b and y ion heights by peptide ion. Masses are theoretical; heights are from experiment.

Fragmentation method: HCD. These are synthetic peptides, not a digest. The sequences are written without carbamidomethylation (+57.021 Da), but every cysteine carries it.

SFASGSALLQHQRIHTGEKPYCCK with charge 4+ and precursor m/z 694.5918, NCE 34
147.113 <20> (y1);
235.108 <100> (b2);
306.145 <25> (b3);
307.143 <39> (y2);
467.174 <25> (y3);
640.282 <5> (y10^2);
685.672 <12> (y16^3);
723.367 <7> (y17^3);
727.290 <53> (y5);
747.046 <8> (y18^3);
748.902 <5> (b14^2);
774.874 <8> (y12^2);
795.063 <14> (y20^3);
824.074 <56> (y21^3);
838.903 <17> (y13^2);
847.753 <41> (y22^3);
855.385 <12> (y6);
907.433 <39> (y14^2);
971.462 <25> (y15^2);
1028.004 <29> (y16^2);
1041.449 <12> (y8);
1084.546 <17> (y17^2);
1142.497 <14> (y9);
1192.092 <7> (y20^2);
1279.556 <5> (y10)

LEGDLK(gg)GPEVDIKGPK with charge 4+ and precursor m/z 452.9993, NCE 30
147.113 <7> (y1);
243.134 <36> (b2);
244.166 <7> (y2);
271.687 <41> (y5^2);
301.187 <34> (y3);
328.190 <3> (y9^3);
329.200 <6> (y6^2);
347.198 <2> (y10^3);
378.734 <11> (y7^2);
385.706 <2> (b6^2);
415.182 <21> (b4);
427.910 <5> (y11^3);
429.282 <22> (y4);
443.256 <4> (y8^2);
465.605 <8> (y12^3);
491.782 <47> (y9^2);
503.947 <11> (y13^3);
520.293 <100> (y10^2);
522.611 <4> (b14^3);
522.954 <7> (y14^3);
527.264 <3> (b9^2);
528.266 <18> (b5);
542.366 <17> (y5);
565.969 <1> (y15^3);
641.362 <21> (y11^2);
657.393 <48> (y6);
697.904 <5> (y12^2);
755.417 <3> (y13^2);
756.461 <35> (y7);
770.404 <2> (b6);
783.412 <2> (b14^2);
783.928 <2> (y14^2);
885.504 <21> (y8);
982.557 <5> (y9);
1039.578 <10> (y10)

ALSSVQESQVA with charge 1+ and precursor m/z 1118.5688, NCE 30
185.128 <51> (b2);
272.160 <37> (b3);
359.193 <41> (b4);
458.261 <63> (b5);
586.320 <43> (b6);
715.362 <100> (b7);
802.394 <31> (b8);
930.453 <52> (b9);
1029.521 <39> (b10)

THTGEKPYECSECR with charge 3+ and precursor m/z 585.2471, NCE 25
239.114 <59> (b2);
335.150 <8> (y2);
340.162 <9> (b3);
356.131 <1> (y5^2);
457.722 <3> (b8^2);
464.192 <1> (y3);
522.243 <4> (b9^2);
526.226 <2> (b5);
550.710 <9> (y8^2);
551.224 <8> (y4);
602.259 <2> (b10^2);
614.758 <5> (y9^2);
654.321 <3> (b6);
679.279 <2> (y10^2);
707.790 <24> (y11^2);
710.296 <3> (b12^2);
711.255 <8> (y5);
758.314 <100> (y12^2);
840.297 <4> (y6);
1003.361 <1> (y7);
1100.414 <10> (y8)

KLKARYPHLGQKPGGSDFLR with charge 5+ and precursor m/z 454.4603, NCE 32
175.119 <48> (y1);
218.139 <6> (y3^2);
242.186 <6> (b2);
275.653 <2> (y4^2);
288.203 <59> (y2);
332.203 <8> (b8^3);
388.905 <2> (b10^3);
424.717 <38> (y8^2);
425.567 <10> (y12^3);
429.271 <2> (b7^2);
431.591 <5> (b11^3);
435.271 <68> (y3);
471.253 <3> (y13^3);
488.764 <27> (y9^2);
497.801 <60> (b8^2);
503.604 <2> (y14^3);
550.298 <32> (y4);
552.793 <5> (y10^2);
554.343 <2> (b9^2);
557.958 <2> (y15^3);
573.665 <2> (b16^3);
581.304 <56> (y11^2);
582.854 <11> (b10^2);
612.008 <8> (b17^3);
633.671 <19> (y17^3);
637.330 <11> (y5);
637.846 <27> (y12^2);
646.883 <17> (b11^2);
676.369 <11> (y18^3);
694.352 <13> (y6);
706.376 <5> (y13^2);
751.373 <29> (y7);
848.426 <100> (y8);
976.521 <5> (y9)